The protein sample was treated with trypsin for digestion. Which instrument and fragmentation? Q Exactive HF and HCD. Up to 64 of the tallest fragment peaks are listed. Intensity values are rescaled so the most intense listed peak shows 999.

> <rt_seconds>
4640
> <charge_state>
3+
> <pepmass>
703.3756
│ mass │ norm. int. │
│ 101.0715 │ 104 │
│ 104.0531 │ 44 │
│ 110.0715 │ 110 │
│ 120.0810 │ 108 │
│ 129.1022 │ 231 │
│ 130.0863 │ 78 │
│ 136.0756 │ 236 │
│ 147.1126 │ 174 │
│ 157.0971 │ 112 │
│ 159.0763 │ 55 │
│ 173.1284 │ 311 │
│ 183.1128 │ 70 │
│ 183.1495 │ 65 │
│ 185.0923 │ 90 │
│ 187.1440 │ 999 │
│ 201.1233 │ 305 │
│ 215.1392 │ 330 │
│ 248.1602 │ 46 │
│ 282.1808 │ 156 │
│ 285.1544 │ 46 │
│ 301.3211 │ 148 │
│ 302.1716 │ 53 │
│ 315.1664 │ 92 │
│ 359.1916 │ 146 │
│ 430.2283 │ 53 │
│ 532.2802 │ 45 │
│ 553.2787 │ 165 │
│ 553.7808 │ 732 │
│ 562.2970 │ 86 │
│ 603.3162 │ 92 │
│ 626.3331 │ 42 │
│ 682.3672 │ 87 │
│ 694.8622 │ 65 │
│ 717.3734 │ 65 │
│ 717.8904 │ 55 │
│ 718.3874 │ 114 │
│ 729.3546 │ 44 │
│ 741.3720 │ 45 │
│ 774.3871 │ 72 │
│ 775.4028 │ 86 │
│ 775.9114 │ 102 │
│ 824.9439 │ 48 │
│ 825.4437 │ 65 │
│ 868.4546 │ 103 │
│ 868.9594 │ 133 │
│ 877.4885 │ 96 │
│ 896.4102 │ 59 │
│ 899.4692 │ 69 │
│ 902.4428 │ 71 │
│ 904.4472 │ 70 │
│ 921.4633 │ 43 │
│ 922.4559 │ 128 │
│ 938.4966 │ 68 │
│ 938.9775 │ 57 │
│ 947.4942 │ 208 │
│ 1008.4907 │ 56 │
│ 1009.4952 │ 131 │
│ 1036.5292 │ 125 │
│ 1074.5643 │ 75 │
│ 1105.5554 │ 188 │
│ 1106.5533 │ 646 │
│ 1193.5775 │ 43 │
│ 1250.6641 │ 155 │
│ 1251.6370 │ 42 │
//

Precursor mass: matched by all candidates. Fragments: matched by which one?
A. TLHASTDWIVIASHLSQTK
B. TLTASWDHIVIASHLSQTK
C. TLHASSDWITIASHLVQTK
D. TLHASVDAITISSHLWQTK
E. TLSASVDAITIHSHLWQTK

The answer is E, TLSASVDAITIHSHLWQTK.

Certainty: 99%
Ions assigned:
101.0715	imm Q
110.0715	imm H
129.1022	y1-H2O
130.0863	y1-NH3
147.1126	y1
187.1440	a2
215.1392	b2
248.1602	y2
302.1716	b3
359.1916	y3-NH3
562.2970	y4
682.3672	y11++
717.3734	b14++
717.8904	y12++
775.4028	y13++
775.9114	y13++ isotope
824.9439	y14++
825.4437	y14++ isotope
868.4546	y15++
868.9594	y15++ isotope
899.4692	y7
922.4559	b17-NH3++
938.4966	y17-H2O++
938.9775	y17-NH3++
947.4942	y17++
1036.5292	y8
1250.6641	y10